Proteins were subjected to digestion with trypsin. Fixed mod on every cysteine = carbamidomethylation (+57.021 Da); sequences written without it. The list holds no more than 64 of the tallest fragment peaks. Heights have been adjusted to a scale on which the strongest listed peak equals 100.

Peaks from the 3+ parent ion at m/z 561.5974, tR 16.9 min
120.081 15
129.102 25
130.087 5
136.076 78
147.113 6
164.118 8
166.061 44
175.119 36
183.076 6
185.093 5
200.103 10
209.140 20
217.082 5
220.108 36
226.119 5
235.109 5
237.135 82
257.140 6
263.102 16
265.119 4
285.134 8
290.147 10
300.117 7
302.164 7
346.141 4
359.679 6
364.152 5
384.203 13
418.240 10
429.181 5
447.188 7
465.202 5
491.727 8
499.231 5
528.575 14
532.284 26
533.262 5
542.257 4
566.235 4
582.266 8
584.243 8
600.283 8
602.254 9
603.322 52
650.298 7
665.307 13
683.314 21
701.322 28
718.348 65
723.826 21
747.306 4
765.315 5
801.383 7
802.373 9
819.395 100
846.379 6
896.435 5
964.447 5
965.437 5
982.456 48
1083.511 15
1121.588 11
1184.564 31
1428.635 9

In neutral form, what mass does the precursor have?
1681.770 Da, which is the difference m/z − 1.00728 multiplied by 3.

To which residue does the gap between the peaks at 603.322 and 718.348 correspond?
The interval measures 115.026 and matches aspartate (D), residue mass 115.027.

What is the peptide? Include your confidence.
VHFDTTYTDANKDR
Confidence: 0.99

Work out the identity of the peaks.
120.08	immonium F
136.08	immonium Y
175.12	y1
209.14	a2
217.08	internal DT
235.11	internal FD-CO
237.14	b2
257.14	internal HF-CO
263.10	internal FD
265.12	internal TY
285.13	internal HF
290.15	y2
302.16	y5²⁺
346.14	internal FDT-H2O
359.68	y6²⁺
364.15	internal FDT
384.20	b3
418.24	y3
491.73	y8²⁺
499.23	b4
528.58	y13³⁺
532.28	y4
542.26	y9²⁺
582.27	b5-H2O
600.28	b5
603.32	y5
650.30	y11²⁺
683.31	b6-H2O
701.32	b6
718.35	y6
723.83	y12²⁺
801.38	y7-H2O
802.37	y7-NH3
819.40	y7
846.38	b7-H2O
964.45	y8-H2O
965.44	b8
982.46	y8
1083.51	y9
1184.56	y10
1428.64	y12-H2O